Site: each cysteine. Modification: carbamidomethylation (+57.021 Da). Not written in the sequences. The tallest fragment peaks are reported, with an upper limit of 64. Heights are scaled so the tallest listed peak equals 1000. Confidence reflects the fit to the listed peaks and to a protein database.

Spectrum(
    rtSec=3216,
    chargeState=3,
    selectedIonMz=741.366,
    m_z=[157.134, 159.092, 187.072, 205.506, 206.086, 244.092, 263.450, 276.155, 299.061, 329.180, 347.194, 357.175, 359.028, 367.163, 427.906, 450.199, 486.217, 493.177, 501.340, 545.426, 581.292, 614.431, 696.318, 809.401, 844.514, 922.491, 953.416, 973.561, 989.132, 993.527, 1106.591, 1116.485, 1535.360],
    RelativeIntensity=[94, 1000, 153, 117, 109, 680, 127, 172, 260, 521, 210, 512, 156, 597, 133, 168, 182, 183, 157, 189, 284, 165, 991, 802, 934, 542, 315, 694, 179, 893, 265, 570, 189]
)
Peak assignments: 276.155 is y2 +EK; 347.194 is y3 +A; 581.292 is y5 +AY; 696.318 is y6 +N[Deamidated]; 809.401 is y7 +L; 922.491 is y8 +L; 993.527 is y9 +A; 1106.591 is y10 +L; 187.072 is b2 +DA; 244.092 is b3 +G; 357.175 is b4 +I; 486.217 is b5 +E; 953.416 is b10; 1116.485 is b11 +Y; 329.180 is y3-H2O; 367.163 is int. PGPD
Potential peptides:
1) DAGIEPGPDTYLALLN[Deamidated]AYAEK [secure]
PTMs: deamidation on N16
Chemical formula: C100H152N22O35
Share of listed intensity explained: 61%
Protein match: Leucine-rich PPR motif-containing protein, mitochondrial (LRPPRC, P42704)
Taxon: Homo sapiens
Observed mass: 2221.076 Da

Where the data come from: The sample derives from Homo sapiens. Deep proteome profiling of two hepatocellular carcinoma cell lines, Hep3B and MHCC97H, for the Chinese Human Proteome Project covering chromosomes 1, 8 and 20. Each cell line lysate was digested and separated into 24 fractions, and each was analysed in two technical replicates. Conditions of this sample: run type: fraction series; strain: Hep3B; material: cells; health: hepatocellular carcinoma; method: Q Exactive, data-dependent LC-MS/MS; fraction: fraction 5. These are HCD spectra.